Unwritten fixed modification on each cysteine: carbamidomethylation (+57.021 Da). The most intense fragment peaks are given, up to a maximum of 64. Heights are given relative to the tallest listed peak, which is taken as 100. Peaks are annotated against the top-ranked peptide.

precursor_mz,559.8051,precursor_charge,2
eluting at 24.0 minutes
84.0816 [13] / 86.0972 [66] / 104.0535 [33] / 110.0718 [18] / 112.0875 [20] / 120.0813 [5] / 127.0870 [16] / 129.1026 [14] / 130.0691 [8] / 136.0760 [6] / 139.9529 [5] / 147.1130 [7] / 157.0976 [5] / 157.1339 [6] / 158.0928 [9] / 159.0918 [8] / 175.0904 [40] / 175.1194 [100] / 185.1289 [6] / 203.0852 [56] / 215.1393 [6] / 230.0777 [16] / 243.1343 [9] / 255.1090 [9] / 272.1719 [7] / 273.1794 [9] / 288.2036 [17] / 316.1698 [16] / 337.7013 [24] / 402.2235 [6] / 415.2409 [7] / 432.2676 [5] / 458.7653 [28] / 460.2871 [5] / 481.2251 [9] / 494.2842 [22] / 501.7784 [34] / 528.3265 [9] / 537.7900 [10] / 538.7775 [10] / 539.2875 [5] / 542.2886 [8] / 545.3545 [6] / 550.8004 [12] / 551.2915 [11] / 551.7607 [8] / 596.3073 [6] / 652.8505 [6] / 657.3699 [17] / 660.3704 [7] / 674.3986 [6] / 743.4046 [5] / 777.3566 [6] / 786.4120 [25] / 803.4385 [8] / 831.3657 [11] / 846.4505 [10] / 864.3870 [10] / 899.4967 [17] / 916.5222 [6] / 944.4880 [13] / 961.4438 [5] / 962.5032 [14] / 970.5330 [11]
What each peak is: immonium L/I 86.0972, immonium M 104.0535, immonium R-NH3 112.0875, int. AL-CO 157.1339, y1-NH3 158.0928, a2 175.0904, y1 175.1194, int. AL 185.1289, b2 203.0852, int. LT 215.1393, int. LE 243.1343, y4++ 273.1794, b3 316.1698, y5++ 337.7013, y6++ 402.2235, y3-NH3 415.2409, y3 432.2676, y7++ 458.7653, y8++ 494.2842, y4-NH3 528.3265, y4 545.3545, parent-H2O++ 550.8004, parent-NH3++ 551.2915, y5-NH3 657.3699, y5 674.3986, y6-NH3 786.4120, y6 803.4385, y7-NH3 899.4967, y7 916.5222, b8 944.4880, y8-NH3 970.5330
Likeliest peptide: MALEELTRR
Match probability: 99%
Modified residues: none
Monoisotopic mass: 1117.5914 Da
Matched intensity: 65%
Protein match: Putative Orotate phosphoribosyltransferase (Modular protein) (NITINOP_0950, A0A0S4KPK5)
Precursor neutral mass: 1117.596 Da
Order not shown by the fragments: T7-R8

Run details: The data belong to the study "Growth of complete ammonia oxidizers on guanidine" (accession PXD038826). Sample source (organism): Candidatus Nitrospira inopinata. Cleavage enzyme: trypsin. Acquisition: HCD on Q Exactive HF.